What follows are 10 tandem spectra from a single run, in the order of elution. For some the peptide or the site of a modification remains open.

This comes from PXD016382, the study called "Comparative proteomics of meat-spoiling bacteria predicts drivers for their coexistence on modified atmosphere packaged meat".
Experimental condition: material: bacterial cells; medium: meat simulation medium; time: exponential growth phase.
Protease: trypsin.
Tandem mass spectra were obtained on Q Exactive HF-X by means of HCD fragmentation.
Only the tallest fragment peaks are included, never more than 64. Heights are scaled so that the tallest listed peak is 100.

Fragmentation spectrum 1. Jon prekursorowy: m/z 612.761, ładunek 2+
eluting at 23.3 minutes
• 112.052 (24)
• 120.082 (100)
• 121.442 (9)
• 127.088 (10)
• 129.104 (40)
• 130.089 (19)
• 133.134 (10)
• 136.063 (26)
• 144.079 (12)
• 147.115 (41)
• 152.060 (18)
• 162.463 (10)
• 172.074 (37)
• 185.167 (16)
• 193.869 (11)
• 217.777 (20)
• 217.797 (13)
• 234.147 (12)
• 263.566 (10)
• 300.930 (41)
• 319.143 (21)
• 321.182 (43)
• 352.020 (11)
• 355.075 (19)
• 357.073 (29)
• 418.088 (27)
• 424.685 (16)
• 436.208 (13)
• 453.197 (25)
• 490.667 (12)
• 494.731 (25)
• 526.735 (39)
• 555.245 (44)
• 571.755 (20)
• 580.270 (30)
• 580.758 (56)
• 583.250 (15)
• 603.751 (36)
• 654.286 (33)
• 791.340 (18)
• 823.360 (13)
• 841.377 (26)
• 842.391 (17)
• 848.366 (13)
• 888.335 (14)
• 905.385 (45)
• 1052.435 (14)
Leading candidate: not identified

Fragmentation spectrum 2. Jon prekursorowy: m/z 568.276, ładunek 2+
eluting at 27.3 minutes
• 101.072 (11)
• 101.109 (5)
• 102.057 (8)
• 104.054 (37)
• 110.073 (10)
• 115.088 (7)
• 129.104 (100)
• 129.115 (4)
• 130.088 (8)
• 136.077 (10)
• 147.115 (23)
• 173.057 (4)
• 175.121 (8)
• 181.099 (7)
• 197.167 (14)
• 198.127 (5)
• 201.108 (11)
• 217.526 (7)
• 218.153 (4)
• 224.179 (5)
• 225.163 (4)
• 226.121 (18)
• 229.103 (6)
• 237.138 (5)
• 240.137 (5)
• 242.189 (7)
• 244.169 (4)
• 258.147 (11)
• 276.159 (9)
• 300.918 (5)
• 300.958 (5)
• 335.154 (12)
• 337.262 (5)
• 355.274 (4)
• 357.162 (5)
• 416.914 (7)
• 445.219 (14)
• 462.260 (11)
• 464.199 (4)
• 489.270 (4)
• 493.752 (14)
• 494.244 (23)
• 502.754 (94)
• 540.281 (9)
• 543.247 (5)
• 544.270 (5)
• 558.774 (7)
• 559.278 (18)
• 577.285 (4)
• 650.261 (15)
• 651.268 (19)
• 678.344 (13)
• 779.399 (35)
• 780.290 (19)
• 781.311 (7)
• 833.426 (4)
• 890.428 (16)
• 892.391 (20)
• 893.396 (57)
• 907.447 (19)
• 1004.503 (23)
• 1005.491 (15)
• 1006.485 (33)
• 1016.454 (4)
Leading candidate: MPQTTDSVEK (fairly confident, 95%)
Chemical formula: C46H78N12O19S; Monoisotopic mass: 1134.5227 Da
Peak labels:
• 101.072 (11) <immonium Q>
• 101.109 (5) <immonium K>
• 102.057 (8) <immonium E>
• 104.054 (37) <immonium M>
• 110.073 (10) <unknown>
• 115.088 (7) <unknown>
• 129.104 (100) <y1-H2O>
• 129.115 (4) <unknown>
• 130.088 (8) <y1-NH3>
• 136.077 (10) <unknown>
• 147.115 (23) <y1>
• 173.057 (4) <unknown>
• 175.121 (8) <unknown>
• 181.099 (7) <unknown>
• 197.167 (14) <unknown>
• 198.127 (5) <unknown>
• 201.108 (11) <a2>
• 217.526 (7) <unknown>
• 218.153 (4) <unknown>
• 224.179 (5) <unknown>
• 225.163 (4) <unknown>
• 226.121 (18) <unknown>
• 229.103 (6) <b2>
• 237.138 (5) <unknown>
• 240.137 (5) <unknown>
• 242.189 (7) <unknown>
• 244.169 (4) <unknown>
• 258.147 (11) <y2-H2O>
• 276.159 (9) <y2>
• 300.918 (5) <unknown>
• 300.958 (5) <unknown>
• 335.154 (12) <unknown>
• 337.262 (5) <unknown>
• 355.274 (4) <unknown>
• 357.162 (5) <b3>
• 416.914 (7) <unknown>
• 445.219 (14) <y8-H2O^2+>
• 462.260 (11) <y4>
• 464.199 (4) <unknown>
• 489.270 (4) <unknown>
• 493.752 (14) <y9-H2O^2+>
• 494.244 (23) <y9-NH3^2+>
• 502.754 (94) <y9^2+>
• 540.281 (9) <unknown>
• 543.247 (5) <internal PQTTD>
• 544.270 (5) <unknown>
• 558.774 (7) <unknown>
• 559.278 (18) <y5-H2O>
• 577.285 (4) <y5>
• 650.261 (15) <unknown>
• 651.268 (19) <unknown>
• 678.344 (13) <y6>
• 779.399 (35) <y7>
• 780.290 (19) <unknown>
• 781.311 (7) <unknown>
• 833.426 (4) <unknown>
• 890.428 (16) <y8-NH3>
• 892.391 (20) <unknown>
• 893.396 (57) <unknown>
• 907.447 (19) <y8>
• 1004.503 (23) <y9>
• 1005.491 (15) <unknown>
• 1006.485 (33) <unknown>
• 1016.454 (4) <unknown>

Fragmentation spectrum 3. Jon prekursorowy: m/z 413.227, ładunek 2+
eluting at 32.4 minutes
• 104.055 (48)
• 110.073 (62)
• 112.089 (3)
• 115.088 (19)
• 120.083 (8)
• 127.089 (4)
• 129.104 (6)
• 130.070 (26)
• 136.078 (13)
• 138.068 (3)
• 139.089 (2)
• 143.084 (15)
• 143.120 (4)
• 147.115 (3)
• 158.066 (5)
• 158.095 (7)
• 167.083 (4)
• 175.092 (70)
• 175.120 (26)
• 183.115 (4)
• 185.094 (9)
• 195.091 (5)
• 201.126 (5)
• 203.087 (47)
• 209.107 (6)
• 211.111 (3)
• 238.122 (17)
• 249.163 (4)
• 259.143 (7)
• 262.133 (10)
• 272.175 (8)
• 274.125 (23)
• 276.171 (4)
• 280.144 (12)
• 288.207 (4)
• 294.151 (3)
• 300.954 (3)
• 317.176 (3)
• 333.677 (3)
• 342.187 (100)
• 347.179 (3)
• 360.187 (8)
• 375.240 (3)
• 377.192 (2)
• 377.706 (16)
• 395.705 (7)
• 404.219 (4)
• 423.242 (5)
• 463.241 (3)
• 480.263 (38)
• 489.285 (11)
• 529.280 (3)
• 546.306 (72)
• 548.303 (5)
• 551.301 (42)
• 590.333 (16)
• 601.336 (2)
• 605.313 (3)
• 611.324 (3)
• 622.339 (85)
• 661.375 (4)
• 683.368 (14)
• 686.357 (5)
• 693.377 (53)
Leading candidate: unassigned

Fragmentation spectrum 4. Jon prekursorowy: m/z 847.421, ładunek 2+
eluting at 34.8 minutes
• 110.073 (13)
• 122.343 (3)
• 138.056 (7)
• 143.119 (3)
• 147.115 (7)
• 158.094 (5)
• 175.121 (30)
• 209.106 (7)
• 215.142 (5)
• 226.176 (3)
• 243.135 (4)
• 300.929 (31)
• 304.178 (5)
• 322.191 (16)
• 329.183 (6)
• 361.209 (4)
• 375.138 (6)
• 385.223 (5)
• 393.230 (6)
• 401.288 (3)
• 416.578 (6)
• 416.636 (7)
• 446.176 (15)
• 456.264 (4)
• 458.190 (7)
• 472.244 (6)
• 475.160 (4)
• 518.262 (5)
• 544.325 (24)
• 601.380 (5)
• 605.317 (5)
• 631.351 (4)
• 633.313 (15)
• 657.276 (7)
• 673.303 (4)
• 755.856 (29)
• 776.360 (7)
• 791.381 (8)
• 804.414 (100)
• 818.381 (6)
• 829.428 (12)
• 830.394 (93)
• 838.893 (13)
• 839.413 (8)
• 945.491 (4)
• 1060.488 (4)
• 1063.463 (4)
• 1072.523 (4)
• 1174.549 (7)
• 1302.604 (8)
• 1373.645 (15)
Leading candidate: no peptide assigned

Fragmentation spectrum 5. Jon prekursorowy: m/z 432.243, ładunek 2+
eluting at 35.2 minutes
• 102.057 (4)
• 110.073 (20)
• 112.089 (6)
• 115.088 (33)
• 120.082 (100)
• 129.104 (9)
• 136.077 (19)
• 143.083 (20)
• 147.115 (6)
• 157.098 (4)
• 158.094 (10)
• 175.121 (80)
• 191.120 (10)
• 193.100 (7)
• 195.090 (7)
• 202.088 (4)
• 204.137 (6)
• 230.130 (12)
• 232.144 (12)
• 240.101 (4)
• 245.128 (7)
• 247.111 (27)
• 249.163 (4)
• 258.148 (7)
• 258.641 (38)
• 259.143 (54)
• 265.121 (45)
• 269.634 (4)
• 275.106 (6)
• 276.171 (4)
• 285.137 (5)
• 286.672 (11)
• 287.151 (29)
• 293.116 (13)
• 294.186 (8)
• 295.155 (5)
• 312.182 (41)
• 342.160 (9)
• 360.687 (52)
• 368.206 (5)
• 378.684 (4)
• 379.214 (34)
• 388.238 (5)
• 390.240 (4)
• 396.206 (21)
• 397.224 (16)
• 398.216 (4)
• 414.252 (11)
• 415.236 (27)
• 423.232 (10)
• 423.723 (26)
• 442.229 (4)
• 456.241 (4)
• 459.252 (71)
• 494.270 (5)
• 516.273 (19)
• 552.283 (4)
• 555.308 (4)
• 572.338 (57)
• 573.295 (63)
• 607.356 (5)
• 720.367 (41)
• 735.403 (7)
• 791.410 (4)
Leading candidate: QQIAEFK (tentative, 40%) / QQLAEFK (tentative, 40%)
Peak labels (first sequence):
• 102.057 (4) <immonium E>
• 110.073 (20) <unknown>
• 112.089 (6) <unknown>
• 115.088 (33) <unknown>
• 120.082 (100) <immonium F>
• 129.104 (9) <y1-H2O>
• 136.077 (19) <unknown>
• 143.083 (20) <unknown>
• 147.115 (6) <y1>
• 157.098 (4) <unknown>
• 158.094 (10) <unknown>
• 175.121 (80) <unknown>
• 191.120 (10) <unknown>
• 193.100 (7) <unknown>
• 195.090 (7) <unknown>
• 202.088 (4) <unknown>
• 204.137 (6) <unknown>
• 230.130 (12) <unknown>
• 232.144 (12) <unknown>
• 240.101 (4) <b2-NH3>
• 245.128 (7) <unknown>
• 247.111 (27) <unknown>
• 249.163 (4) <unknown>
• 258.148 (7) <unknown>
• 258.641 (38) <unknown>
• 259.143 (54) <unknown>
• 265.121 (45) <unknown>
• 269.634 (4) <unknown>
• 275.106 (6) <unknown>
• 276.171 (4) <unknown>
• 285.137 (5) <unknown>
• 286.672 (11) <unknown>
• 287.151 (29) <unknown>
• 293.116 (13) <unknown>
• 294.186 (8) <y2>
• 295.155 (5) <unknown>
• 312.182 (41) <unknown>
• 342.160 (9) <unknown>
• 360.687 (52) <unknown>
• 368.206 (5) <y6^2+>
• 378.684 (4) <unknown>
• 379.214 (34) <unknown>
• 388.238 (5) <unknown>
• 390.240 (4) <unknown>
• 396.206 (21) <unknown>
• 397.224 (16) <unknown>
• 398.216 (4) <unknown>
• 414.252 (11) <unknown>
• 415.236 (27) <unknown>
• 423.232 (10) <y3>
• 423.723 (26) <prec-NH3^2+>
• 442.229 (4) <unknown>
• 456.241 (4) <unknown>
• 459.252 (71) <unknown>
• 494.270 (5) <y4>
• 516.273 (19) <unknown>
• 552.283 (4) <b5-H2O>
• 555.308 (4) <unknown>
• 572.338 (57) <unknown>
• 573.295 (63) <unknown>
• 607.356 (5) <y5>
• 720.367 (41) <unknown>
• 735.403 (7) <y6>
• 791.410 (4) <unknown>

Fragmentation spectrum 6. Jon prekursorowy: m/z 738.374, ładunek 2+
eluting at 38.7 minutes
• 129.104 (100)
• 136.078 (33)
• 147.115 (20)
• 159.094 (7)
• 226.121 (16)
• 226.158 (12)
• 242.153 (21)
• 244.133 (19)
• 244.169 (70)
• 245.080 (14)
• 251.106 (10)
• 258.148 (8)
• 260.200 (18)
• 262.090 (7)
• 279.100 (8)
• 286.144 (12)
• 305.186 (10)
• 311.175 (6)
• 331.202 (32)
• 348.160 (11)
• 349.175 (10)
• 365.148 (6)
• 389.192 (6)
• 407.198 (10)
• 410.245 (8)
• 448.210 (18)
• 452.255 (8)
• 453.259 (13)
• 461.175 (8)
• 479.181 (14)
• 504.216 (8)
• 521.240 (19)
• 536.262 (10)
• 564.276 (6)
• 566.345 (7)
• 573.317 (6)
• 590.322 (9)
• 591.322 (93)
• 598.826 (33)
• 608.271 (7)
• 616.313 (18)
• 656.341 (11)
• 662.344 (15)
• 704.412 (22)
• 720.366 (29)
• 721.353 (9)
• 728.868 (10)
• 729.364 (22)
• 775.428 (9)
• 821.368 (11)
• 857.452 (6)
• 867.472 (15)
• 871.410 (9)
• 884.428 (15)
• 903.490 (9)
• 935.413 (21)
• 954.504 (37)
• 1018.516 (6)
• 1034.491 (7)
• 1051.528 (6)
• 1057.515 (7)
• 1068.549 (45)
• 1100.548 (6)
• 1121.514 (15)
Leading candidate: YDKNSYLPYSPK isolated at M+1 (fairly confident, 90%)
Chemical formula: C69H99N15O21; Monoisotopic mass: 1473.7140 Da
Peak labels:
• 129.104 (100) <y1-H2O>
• 136.078 (33) <immonium Y>
• 147.115 (20) <y1>
• 159.094 (7) <unknown>
• 226.121 (16) <unknown>
• 226.158 (12) <y2-H2O>
• 242.153 (21) <unknown>
• 244.133 (19) <internal DK>
• 244.169 (70) <y2>
• 245.080 (14) <unknown>
• 251.106 (10) <a2>
• 258.148 (8) <unknown>
• 260.200 (18) <unknown>
• 262.090 (7) <unknown>
• 279.100 (8) <b2>
• 286.144 (12) <unknown>
• 305.186 (10) <unknown>
• 311.175 (6) <unknown>
• 331.202 (32) <y3>
• 348.160 (11) <internal PYS>
• 349.175 (10) <unknown>
• 365.148 (6) <internal NSY>
• 389.192 (6) <unknown>
• 407.198 (10) <b3>
• 410.245 (8) <unknown>
• 448.210 (18) <unknown>
• 452.255 (8) <unknown>
• 453.259 (13) <unknown>
• 461.175 (8) <unknown>
• 479.181 (14) <unknown>
• 504.216 (8) <b4-NH3>
• 521.240 (19) <b4>
• 536.262 (10) <unknown>
• 564.276 (6) <unknown>
• 566.345 (7) <unknown>
• 573.317 (6) <unknown>
• 590.322 (9) <unknown>
• 591.322 (93) <y5>
• 598.826 (33) <y10^2+>
• 608.271 (7) <b5>
• 616.313 (18) <unknown>
• 656.341 (11) <y11^2+>
• 662.344 (15) <unknown>
• 704.412 (22) <y6>
• 720.366 (29) <unknown>
• 721.353 (9) <unknown>
• 728.868 (10) <prec-H2O^2+>
• 729.364 (22) <prec-NH3^2+>
• 775.428 (9) <unknown>
• 821.368 (11) <unknown>
• 857.452 (6) <unknown>
• 867.472 (15) <y7>
• 871.410 (9) <unknown>
• 884.428 (15) <b7>
• 903.490 (9) <unknown>
• 935.413 (21) <unknown>
• 954.504 (37) <y8>
• 1018.516 (6) <unknown>
• 1034.491 (7) <unknown>
• 1051.528 (6) <y9-NH3>
• 1057.515 (7) <unknown>
• 1068.549 (45) <y9>
• 1100.548 (6) <unknown>
• 1121.514 (15) <unknown>

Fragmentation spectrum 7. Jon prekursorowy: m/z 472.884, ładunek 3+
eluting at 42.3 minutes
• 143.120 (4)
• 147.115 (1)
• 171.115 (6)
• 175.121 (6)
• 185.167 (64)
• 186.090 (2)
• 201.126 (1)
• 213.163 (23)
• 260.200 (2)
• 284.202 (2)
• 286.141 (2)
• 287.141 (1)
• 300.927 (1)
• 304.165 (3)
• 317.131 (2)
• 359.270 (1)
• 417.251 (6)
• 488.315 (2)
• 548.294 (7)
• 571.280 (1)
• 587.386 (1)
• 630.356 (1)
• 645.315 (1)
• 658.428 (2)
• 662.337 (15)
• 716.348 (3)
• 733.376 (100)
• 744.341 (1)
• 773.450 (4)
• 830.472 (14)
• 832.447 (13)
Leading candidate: unknown

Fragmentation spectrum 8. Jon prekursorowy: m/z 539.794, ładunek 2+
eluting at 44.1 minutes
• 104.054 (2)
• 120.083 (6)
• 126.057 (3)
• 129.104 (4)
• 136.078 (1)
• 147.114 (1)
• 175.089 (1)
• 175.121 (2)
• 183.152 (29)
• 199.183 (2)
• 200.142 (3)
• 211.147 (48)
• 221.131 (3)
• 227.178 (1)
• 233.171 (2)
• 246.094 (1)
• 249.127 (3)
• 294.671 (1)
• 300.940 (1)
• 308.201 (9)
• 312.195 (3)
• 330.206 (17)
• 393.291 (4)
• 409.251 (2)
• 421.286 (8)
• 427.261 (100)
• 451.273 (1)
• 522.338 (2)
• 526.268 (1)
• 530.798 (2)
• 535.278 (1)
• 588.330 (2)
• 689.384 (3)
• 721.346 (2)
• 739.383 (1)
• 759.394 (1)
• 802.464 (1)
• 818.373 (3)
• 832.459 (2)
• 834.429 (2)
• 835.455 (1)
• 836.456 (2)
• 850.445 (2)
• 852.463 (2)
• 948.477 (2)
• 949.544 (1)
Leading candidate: EFLTHYLR (fairly confident, 85%)
Chemical formula: C51H75N13O13; Monoisotopic mass: 1077.5607 Da
Peak labels:
• 104.054 (2) <unknown>
• 120.083 (6) <immonium F>
• 126.057 (3) <unknown>
• 129.104 (4) <unknown>
• 136.078 (1) <immonium Y>
• 147.114 (1) <unknown>
• 175.089 (1) <unknown>
• 175.121 (2) <y1>
• 183.152 (29) <unknown>
• 199.183 (2) <unknown>
• 200.142 (3) <unknown>
• 211.147 (48) <unknown>
• 221.131 (3) <unknown>
• 227.178 (1) <unknown>
• 233.171 (2) <unknown>
• 246.094 (1) <unknown>
• 249.127 (3) <a2>
• 294.671 (1) <y4^2+>
• 300.940 (1) <unknown>
• 308.201 (9) <unknown>
• 312.195 (3) <unknown>
• 330.206 (17) <unknown>
• 393.291 (4) <unknown>
• 409.251 (2) <unknown>
• 421.286 (8) <unknown>
• 427.261 (100) <unknown>
• 451.273 (1) <y3>
• 522.338 (2) <unknown>
• 526.268 (1) <unknown>
• 530.798 (2) <prec-H2O^2+>
• 535.278 (1) <unknown>
• 588.330 (2) <y4>
• 689.384 (3) <y5>
• 721.346 (2) <unknown>
• 739.383 (1) <unknown>
• 759.394 (1) <unknown>
• 802.464 (1) <y6>
• 818.373 (3) <unknown>
• 832.459 (2) <unknown>
• 834.429 (2) <unknown>
• 835.455 (1) <unknown>
• 836.456 (2) <unknown>
• 850.445 (2) <unknown>
• 852.463 (2) <unknown>
• 948.477 (2) <unknown>
• 949.544 (1) <y7>

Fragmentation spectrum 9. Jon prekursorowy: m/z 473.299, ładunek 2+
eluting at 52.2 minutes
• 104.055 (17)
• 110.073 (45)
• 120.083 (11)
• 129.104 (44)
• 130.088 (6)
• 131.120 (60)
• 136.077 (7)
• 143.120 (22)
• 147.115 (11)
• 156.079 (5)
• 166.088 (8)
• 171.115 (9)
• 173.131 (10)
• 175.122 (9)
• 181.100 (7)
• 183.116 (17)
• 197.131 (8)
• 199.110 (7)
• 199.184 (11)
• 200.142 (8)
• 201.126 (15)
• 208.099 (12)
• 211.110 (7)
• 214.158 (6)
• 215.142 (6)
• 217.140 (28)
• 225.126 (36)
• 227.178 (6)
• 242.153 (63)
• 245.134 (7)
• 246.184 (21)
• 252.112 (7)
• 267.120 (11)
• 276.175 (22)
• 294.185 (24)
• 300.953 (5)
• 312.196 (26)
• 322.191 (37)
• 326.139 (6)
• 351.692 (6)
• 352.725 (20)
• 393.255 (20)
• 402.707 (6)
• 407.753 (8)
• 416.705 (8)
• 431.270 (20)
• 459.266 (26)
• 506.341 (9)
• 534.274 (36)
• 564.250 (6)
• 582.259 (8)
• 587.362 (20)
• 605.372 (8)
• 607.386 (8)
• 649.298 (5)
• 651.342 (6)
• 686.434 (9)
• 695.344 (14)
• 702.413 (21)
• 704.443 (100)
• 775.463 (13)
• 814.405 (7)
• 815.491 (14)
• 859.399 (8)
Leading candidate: IQPTLFKV (fairly confident, 90%)
Chemical formula: C46H76N10O11; Monoisotopic mass: 944.5695 Da
Peak labels:
• 104.055 (17) <unknown>
• 110.073 (45) <unknown>
• 120.083 (11) <immonium F>
• 129.104 (44) <unknown>
• 130.088 (6) <unknown>
• 131.120 (60) <unknown>
• 136.077 (7) <unknown>
• 143.120 (22) <unknown>
• 147.115 (11) <unknown>
• 156.079 (5) <unknown>
• 166.088 (8) <unknown>
• 171.115 (9) <unknown>
• 173.131 (10) <unknown>
• 175.122 (9) <unknown>
• 181.100 (7) <unknown>
• 183.116 (17) <unknown>
• 197.131 (8) <unknown>
• 199.110 (7) <unknown>
• 199.184 (11) <unknown>
• 200.142 (8) <unknown>
• 201.126 (15) <unknown>
• 208.099 (12) <unknown>
• 211.110 (7) <unknown>
• 214.158 (6) <a2>
• 215.142 (6) <unknown>
• 217.140 (28) <unknown>
• 225.126 (36) <b2-NH3>
• 227.178 (6) <unknown>
• 242.153 (63) <b2>
• 245.134 (7) <unknown>
• 246.184 (21) <y2>
• 252.112 (7) <unknown>
• 267.120 (11) <unknown>
• 276.175 (22) <unknown>
• 294.185 (24) <internal PTL-H2O>
• 300.953 (5) <unknown>
• 312.196 (26) <internal PTL>
• 322.191 (37) <unknown>
• 326.139 (6) <unknown>
• 351.692 (6) <unknown>
• 352.725 (20) <y6^2+>
• 393.255 (20) <y3>
• 402.707 (6) <unknown>
• 407.753 (8) <y7-H2O^2+>
• 416.705 (8) <unknown>
• 431.270 (20) <unknown>
• 459.266 (26) <internal PTLF>
• 506.341 (9) <y4>
• 534.274 (36) <unknown>
• 564.250 (6) <unknown>
• 582.259 (8) <unknown>
• 587.362 (20) <internal PTLFK>
• 605.372 (8) <unknown>
• 607.386 (8) <y5>
• 649.298 (5) <unknown>
• 651.342 (6) <unknown>
• 686.434 (9) <y6-H2O>
• 695.344 (14) <unknown>
• 702.413 (21) <unknown>
• 704.443 (100) <y6>
• 775.463 (13) <unknown>
• 814.405 (7) <unknown>
• 815.491 (14) <unknown>
• 859.399 (8) <unknown>

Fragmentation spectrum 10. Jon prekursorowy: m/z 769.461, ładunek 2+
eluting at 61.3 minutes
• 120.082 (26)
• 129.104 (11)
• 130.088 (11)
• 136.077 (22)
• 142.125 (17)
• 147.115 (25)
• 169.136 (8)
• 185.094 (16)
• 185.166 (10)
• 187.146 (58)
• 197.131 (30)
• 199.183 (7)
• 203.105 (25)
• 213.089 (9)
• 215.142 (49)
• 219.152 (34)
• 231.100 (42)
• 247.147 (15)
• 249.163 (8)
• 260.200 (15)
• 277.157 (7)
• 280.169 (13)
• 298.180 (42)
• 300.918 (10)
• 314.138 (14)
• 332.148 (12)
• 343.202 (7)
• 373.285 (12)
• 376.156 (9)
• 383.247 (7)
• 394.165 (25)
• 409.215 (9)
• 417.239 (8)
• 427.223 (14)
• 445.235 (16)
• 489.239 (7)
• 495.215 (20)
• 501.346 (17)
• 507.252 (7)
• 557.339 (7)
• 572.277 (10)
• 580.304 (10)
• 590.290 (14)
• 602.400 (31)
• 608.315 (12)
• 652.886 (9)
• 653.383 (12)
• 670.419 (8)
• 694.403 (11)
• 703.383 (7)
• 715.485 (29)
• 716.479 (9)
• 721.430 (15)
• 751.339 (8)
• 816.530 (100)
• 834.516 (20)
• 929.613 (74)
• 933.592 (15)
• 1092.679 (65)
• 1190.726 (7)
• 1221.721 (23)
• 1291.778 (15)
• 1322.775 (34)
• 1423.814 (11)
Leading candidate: unidentified